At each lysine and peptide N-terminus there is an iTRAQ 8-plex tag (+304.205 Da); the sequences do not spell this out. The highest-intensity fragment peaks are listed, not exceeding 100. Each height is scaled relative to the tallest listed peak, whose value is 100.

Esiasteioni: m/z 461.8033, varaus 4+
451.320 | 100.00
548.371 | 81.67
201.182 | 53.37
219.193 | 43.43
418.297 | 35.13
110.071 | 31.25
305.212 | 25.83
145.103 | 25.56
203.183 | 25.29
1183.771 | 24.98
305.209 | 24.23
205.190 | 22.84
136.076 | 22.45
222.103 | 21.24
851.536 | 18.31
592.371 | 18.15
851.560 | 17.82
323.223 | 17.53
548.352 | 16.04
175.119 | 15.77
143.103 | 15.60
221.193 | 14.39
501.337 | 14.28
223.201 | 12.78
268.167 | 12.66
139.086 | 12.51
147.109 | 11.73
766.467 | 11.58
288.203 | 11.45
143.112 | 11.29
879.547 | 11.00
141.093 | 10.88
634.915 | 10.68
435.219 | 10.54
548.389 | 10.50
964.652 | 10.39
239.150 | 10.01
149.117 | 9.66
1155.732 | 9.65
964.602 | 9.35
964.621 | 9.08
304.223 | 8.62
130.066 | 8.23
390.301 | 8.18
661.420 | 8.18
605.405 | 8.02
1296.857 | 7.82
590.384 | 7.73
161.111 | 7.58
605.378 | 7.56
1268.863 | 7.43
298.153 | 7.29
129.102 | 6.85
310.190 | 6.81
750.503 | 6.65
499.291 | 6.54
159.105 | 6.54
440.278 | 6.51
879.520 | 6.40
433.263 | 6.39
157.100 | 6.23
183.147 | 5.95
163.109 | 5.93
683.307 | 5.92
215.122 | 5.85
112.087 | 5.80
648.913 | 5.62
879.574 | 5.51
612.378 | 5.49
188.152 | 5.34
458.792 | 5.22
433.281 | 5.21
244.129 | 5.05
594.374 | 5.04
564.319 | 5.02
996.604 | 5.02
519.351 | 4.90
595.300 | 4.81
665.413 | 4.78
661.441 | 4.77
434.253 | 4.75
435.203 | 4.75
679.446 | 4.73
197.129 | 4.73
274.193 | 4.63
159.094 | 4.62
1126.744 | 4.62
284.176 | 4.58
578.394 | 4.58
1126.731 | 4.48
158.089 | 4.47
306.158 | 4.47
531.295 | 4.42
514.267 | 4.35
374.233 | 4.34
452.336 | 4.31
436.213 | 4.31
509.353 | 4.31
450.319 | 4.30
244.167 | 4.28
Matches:
#1 LTAAVRPLGLPK [99%]
Formula: C71[13C]14H150N22[15N]2O20
Calculated mass: 1843.1869 Da
Error: -1.5 ppm
Intensity explained: 31%
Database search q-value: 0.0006
Order not fixed by the main ion series: V5-R6, P7-L8
Explained peaks:
immonium R-NH3	112.087
int TAA	244.129
int PLG	268.167
whole tag	305.212
a1	390.301
b1	418.297
y1	451.320
b6^2	458.792
b2-H2O	501.337
b2	519.351
y2	548.371
b3	590.384
b9^2	592.371
b10^2	648.913
b4	661.420
b7-NH3	996.604
b8	1126.731
y8	1183.771

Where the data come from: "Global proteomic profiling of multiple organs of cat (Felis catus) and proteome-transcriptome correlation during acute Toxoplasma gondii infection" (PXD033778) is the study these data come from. Sample source (organism): Felis catus. Sample conditions: time: 7 days post-infection. For digestion, trypsin was used. For these measurements the instrument was TripleTOF 5600.